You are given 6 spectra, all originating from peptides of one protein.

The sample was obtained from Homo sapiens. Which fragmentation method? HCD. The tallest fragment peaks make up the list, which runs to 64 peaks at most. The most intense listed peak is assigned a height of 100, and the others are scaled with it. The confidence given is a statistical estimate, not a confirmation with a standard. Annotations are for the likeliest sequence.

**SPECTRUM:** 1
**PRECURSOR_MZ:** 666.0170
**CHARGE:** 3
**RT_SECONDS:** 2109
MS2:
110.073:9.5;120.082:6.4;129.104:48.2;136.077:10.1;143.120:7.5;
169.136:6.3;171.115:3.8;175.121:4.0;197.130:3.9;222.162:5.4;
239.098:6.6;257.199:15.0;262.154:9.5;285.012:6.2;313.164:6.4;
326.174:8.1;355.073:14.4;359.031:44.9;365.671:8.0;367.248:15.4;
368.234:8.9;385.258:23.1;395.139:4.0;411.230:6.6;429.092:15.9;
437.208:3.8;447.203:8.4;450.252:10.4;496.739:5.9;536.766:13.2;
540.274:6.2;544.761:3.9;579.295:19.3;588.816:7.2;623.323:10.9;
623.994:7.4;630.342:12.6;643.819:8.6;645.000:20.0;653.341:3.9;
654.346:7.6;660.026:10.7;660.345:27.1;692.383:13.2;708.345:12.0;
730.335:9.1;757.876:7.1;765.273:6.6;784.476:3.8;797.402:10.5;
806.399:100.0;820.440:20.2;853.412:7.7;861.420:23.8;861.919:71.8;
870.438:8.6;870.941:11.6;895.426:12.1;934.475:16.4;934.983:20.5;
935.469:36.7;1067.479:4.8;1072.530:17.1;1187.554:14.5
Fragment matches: 175.121 is y1 +R; 450.252 is y3 +QF; 579.295 is y4 +E; 692.383 is y5 +L; 820.440 is y6 +Q; 935.469 is y7 +D; 1072.530 is y8 +H; 536.766 is y8(2+); 1187.554 is y9 +D; 643.819 is y10(2+) +V; 708.345 is y11(2+) +E; 757.876 is y12(2+) +V; 806.399 is y13(2+) +P; 870.438 is y14(2+) +Q; 934.475 is y15(2+) +K; 623.323 is y15(3+); 257.199 is b2 +KK; 129.104 is b2(2+); 385.258 is b3 +Q; 588.816 is b10(2+); 797.402 is y13-H2O(2+); 861.420 is y14-H2O(2+); 861.919 is y14-NH3(2+); 367.248 is b3-H2O; 368.234 is b3-NH3; 660.026 is parent-H2O(3+); 660.345 is parent-NH3(3+); 169.136 is internal PV-CO; 197.130 is internal PV; 326.174 is internal PVE; 540.274 is internal PVEVD; 110.073 is H immonium; 120.082 is F immonium; 870.941 is y14(2+) M+1; 934.983 is y15(2+) M+1
Best match: KKQPVEVDHDQLEQFR (99%)

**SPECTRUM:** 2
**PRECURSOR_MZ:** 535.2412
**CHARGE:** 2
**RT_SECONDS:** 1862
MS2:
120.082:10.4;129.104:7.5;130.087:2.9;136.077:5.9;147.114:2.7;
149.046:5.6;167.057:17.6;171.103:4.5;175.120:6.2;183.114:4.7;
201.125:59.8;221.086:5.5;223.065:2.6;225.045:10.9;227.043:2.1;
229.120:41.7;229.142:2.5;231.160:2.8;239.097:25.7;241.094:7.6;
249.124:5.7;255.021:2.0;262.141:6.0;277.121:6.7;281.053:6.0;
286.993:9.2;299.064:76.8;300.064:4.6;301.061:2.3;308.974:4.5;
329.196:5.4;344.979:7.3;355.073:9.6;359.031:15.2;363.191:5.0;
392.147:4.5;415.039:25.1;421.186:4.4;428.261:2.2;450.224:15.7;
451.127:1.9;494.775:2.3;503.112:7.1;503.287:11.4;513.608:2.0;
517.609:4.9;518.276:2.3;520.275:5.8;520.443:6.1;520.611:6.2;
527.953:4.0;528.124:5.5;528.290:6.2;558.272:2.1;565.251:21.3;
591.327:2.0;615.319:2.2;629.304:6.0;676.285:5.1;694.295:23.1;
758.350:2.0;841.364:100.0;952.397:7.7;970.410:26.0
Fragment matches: 147.114 is y1 +K; 262.141 is y2 +D; 363.191 is y3 +T; 450.224 is y4 +S; 565.251 is y5 +D; 694.295 is y6 +E; 841.364 is y7 +F; 421.186 is y7(2+); 970.410 is y8 +E; 229.120 is b2 +VE; 129.104 is y1-H2O; 130.087 is y1-NH3; 676.285 is y6-H2O; 952.397 is y8-H2O; 201.125 is a2; 249.124 is internal EF-CO; 277.121 is internal EF; 392.147 is internal FED; 120.082 is F immonium
Best match: VEFEDSTDK (99%)

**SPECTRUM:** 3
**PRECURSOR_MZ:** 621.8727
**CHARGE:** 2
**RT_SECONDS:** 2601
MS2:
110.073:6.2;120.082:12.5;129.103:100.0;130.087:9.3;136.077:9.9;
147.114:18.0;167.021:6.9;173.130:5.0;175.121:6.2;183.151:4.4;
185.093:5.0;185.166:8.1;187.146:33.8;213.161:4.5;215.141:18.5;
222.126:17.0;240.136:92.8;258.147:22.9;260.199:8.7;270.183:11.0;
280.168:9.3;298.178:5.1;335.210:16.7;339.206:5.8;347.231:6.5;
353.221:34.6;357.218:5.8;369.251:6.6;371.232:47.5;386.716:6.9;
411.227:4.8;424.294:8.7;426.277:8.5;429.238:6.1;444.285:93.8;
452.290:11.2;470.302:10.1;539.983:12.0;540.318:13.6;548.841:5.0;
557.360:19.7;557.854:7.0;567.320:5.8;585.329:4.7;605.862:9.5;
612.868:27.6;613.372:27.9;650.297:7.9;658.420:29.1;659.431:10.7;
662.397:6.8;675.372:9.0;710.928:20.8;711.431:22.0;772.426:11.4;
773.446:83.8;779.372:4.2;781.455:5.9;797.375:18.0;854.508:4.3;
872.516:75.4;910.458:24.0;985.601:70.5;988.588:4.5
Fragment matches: 147.114 is y1 +K; 260.199 is y2 +I; 347.231 is y3 +S; 444.285 is y4 +P; 658.420 is y6 +TL; 773.446 is y7 +D; 872.516 is y8 +V; 985.601 is y9 +L; 258.147 is b2 +Q[Deamidated]K; 371.232 is b3 +L; 470.302 is b4 +V; 585.329 is b5 +D; 129.103 is y1-H2O; 130.087 is y1-NH3; 426.277 is y4-H2O; 270.183 is y5-H2O(2+); 854.508 is y8-H2O; 548.841 is y10-NH3(2+); 240.136 is b2-H2O; 353.221 is b3-H2O; 452.290 is b4-H2O; 567.320 is b5-H2O; 781.455 is b7-H2O; 612.868 is parent-H2O(2+); 185.093 is internal PS; 185.166 is internal LV-CO; 187.146 is internal TL-CO; 213.161 is internal LV; 215.141 is internal TL; 280.168 is internal LPS-H2O; 298.178 is internal LPS; 429.238 is internal LVDT; 613.372 is parent-H2O(2+) M+1
Best match: Q[Deamidated]KLVDTLPSIK (99%)

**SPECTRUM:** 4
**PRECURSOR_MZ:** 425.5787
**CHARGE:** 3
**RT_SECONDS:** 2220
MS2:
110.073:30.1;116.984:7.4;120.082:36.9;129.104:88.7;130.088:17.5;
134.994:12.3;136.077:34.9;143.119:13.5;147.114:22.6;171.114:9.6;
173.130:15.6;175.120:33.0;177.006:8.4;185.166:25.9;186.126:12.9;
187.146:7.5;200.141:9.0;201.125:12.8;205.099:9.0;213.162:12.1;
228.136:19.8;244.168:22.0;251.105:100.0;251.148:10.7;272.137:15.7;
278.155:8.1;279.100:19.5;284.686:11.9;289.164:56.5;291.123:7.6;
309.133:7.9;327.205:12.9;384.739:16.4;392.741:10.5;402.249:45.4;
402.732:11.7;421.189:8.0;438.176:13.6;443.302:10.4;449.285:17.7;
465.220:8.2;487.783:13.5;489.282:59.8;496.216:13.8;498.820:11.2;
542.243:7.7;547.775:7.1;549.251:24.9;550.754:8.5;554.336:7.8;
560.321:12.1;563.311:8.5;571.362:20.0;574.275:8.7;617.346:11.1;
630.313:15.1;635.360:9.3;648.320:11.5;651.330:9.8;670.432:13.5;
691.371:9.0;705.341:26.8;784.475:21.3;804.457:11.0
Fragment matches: 147.114 is y1 +K; 244.168 is y2 +P; 443.302 is y4 +AK; 571.362 is y5 +Q; 670.432 is y6 +V; 784.475 is y7 +N; 392.741 is y7(2+); 449.285 is y8(2+) +L; 498.820 is y9(2+) +V; 279.100 is b2 +DY; 129.104 is y1-H2O; 130.088 is y1-NH3; 554.336 is y5-NH3; 327.205 is y6-NH3(2+); 251.105 is a2; 136.077 is Y immonium
Best match: DYVLNVQAKPK (99%)

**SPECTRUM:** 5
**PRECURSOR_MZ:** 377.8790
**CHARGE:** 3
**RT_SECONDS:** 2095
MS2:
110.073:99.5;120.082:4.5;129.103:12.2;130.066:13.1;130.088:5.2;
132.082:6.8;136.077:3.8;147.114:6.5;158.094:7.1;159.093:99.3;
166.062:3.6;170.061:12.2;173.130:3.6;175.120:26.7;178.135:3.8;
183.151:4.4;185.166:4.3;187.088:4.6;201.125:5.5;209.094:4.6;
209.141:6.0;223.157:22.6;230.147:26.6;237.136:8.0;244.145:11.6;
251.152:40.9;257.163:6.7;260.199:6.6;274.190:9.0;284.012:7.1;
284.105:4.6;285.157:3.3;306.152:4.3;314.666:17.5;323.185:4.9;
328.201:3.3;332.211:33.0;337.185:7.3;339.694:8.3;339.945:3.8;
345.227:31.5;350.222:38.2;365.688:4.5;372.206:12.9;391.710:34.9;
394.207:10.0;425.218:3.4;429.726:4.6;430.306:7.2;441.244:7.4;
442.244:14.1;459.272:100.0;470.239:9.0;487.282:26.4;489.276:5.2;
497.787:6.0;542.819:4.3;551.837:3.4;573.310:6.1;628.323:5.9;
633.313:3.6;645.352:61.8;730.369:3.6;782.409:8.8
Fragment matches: 175.120 is y1 +R; 274.190 is y2 +V; 345.227 is y3 +A; 459.272 is y4 +N; 645.352 is y5 +W; 782.409 is y6 +H; 391.710 is y6(2+); 441.244 is y7(2+) +V; 497.787 is y8(2+) +L; 251.152 is b2 +HL; 350.222 is b3 +V; 487.282 is b4 +H; 244.145 is b4(2+); 337.185 is b5(2+) +W; 394.207 is b6(2+) +N; 429.726 is b7(2+) +A; 158.094 is y1-NH3; 257.163 is y2-NH3; 328.201 is y3-NH3; 442.244 is y4-NH3; 628.323 is y5-NH3; 314.666 is y5-NH3(2+); 489.276 is y8-NH3(2+); 332.211 is b3-H2O; 223.157 is a2; 372.206 is parent-NH3(3+); 209.141 is internal VH-CO; 237.136 is internal VH; 285.157 is internal NAV; 110.073 is H immonium; 159.093 is W immonium
Best match: HLVHWNAVR (99%)

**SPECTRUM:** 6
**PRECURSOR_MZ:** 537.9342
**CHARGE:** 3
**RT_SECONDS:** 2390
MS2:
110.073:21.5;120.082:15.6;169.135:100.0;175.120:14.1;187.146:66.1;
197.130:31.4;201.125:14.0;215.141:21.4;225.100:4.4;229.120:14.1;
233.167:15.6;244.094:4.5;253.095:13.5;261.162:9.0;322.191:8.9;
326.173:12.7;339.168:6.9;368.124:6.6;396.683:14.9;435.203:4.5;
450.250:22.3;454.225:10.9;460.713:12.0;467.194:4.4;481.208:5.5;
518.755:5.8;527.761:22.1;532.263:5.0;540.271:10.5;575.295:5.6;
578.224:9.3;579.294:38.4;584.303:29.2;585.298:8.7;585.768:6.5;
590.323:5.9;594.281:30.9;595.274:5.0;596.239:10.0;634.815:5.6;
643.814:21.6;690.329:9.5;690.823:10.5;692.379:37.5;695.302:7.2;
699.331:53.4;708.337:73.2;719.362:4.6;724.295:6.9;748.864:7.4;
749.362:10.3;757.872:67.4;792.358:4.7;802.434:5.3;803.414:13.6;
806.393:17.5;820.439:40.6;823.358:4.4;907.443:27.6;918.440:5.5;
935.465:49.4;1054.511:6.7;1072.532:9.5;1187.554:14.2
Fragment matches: 175.120 is y1 +R; 322.191 is y2 +F; 450.250 is y3 +Q; 579.294 is y4 +E; 692.379 is y5 +L; 820.439 is y6 +Q; 935.465 is y7 +D; 1072.532 is y8 +H; 1187.554 is y9 +D; 594.281 is y9(2+); 643.814 is y10(2+) +V; 708.337 is y11(2+) +E; 757.872 is y12(2+) +V; 197.130 is b2 +PV; 326.173 is b3 +E; 540.271 is b5 +VD; 339.168 is b6(2+) +H; 792.358 is b7 +D; 396.683 is b7(2+); 460.713 is b8(2+) +Q; 802.434 is y6-H2O; 803.414 is y6-NH3; 918.440 is y7-NH3; 1054.511 is y8-H2O; 527.761 is y8-H2O(2+); 585.768 is y9-NH3(2+); 634.815 is y10-H2O(2+); 699.331 is y11-H2O(2+); 748.864 is y12-H2O(2+); 749.362 is y12-NH3(2+); 169.135 is a2; 532.263 is parent-NH3(3+); 806.393 is parent(2+); 201.125 is internal VE-CO; 225.100 is internal DH-CO; 229.120 is internal VE; 244.094 is internal DQ; 253.095 is internal DH; 368.124 is internal DHD; 467.194 is internal VDHD; 481.208 is internal EVDH; 110.073 is H immonium; 120.082 is F immonium
Best match: PVEVDHDQLEQFR (99%)

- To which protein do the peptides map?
  Carbonic anhydrase 5B, mitochondrial (CA5B, Q9Y2D0).

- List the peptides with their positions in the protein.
  VEFEDSTDK (104-112), HLVHWNAVR (155-163), QKLVDTLPSIK (194-204), KKQPVEVDHDQLEQFR (248-263), PVEVDHDQLEQFR (251-263), DYVLNVQAKPK (299-309).

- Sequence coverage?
  Sequence coverage: 56/317 residues, 18%.